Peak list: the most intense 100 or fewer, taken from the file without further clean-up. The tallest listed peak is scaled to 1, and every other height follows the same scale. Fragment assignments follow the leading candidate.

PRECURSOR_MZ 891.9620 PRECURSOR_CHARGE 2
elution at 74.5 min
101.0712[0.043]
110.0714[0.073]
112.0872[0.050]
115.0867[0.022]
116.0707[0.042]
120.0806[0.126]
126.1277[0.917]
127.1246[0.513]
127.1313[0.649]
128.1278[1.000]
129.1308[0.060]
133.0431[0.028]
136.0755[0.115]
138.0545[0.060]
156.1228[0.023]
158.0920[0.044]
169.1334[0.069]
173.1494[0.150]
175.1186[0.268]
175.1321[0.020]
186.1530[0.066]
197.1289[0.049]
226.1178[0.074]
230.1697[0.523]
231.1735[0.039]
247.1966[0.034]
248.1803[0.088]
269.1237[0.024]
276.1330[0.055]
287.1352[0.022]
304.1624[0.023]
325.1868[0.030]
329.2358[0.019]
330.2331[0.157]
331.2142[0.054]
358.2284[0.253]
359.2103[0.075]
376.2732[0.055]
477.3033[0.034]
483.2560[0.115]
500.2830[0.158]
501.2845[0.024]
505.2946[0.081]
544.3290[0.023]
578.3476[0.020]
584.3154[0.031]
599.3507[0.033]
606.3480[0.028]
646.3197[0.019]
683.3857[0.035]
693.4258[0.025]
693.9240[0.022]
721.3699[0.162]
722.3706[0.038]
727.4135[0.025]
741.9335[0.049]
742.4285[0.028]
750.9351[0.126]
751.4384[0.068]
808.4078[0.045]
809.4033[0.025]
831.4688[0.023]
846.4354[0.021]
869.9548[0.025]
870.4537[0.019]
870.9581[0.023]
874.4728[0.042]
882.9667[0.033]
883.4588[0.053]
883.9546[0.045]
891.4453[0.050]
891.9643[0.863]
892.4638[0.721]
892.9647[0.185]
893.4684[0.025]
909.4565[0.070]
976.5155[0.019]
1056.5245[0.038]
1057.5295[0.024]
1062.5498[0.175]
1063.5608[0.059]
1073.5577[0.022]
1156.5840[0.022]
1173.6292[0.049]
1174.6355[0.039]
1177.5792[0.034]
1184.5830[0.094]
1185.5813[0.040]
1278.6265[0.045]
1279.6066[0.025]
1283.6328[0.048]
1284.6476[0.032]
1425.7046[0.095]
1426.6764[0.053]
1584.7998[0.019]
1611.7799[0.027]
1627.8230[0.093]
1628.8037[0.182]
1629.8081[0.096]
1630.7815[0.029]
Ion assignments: 101.0712 Q immonium; 112.0872 R-NH3 immonium; 120.0806 F immonium; 126.1277 tag reporter; 127.1246 tag reporter; 127.1313 tag reporter; 128.1278 tag reporter; 129.1308 tag reporter; 158.0920 y1-NH3; 169.1334 int(VP-CO); 175.1186 y1; 197.1289 int(VP); 230.1697 intact tag; 231.1735 intact tag M+1; 276.1330 int(FQ); 287.1352 y2-NH3; 304.1624 y2; 325.1868 int(QVP); 330.2331 a1; 358.2284 b1; 477.3033 a2; 483.2560 y4-NH3; 500.2830 y4; 501.2845 y4 M+1; 505.2946 b2; 578.3476 a3; 599.3507 y5; 606.3480 b3; 721.3699 b4; 722.3706 b4 M+1; 727.4135 y6; 808.4078 b5; 874.4728 y7; 882.9667 prec-H2O^2+; 883.4588 prec-NH3^2+; 883.9546 prec-NH3^2+ M+1; 891.9643 prec^2+; 892.4638 prec^2+ M+1; 892.9647 prec^2+ M+2; 893.4684 prec^2+ M+3; 909.4565 b6; 1056.5245 b7; 1057.5295 b7 M+1; 1062.5498 y9; 1063.5608 y9 M+1; 1156.5840 a8; 1177.5792 y10; 1184.5830 b8; 1185.5813 b8 M+1; 1278.6265 y11; 1283.6328 b9; 1425.7046 y12
Assignment: [TMT6plex]-QFTDSTFQVPVQ[Deamidated]R (confident)
PTMs: a TMT 6/10/11-plex tag on the N-terminus and deamidation on Q12; Chemical formula: C77[13C]4H124N19[15N]O25; Monoisotopic mass: 1781.9151 Da; Precursor error: -3.2 ppm; Source protein: ferroxidase (CP, A0AAA9T0U0); Residues: 776-788; Residues the ladder does not order: P10-V11

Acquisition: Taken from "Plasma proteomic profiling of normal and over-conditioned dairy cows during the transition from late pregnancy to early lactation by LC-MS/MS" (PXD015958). The sample was prepared from Bos taurus. Sample conditions: strain: Holstein; material: blood plasma. The digest was prepared with trypsin. The mass spectrometer used for acquisition was Q Exactive Plus.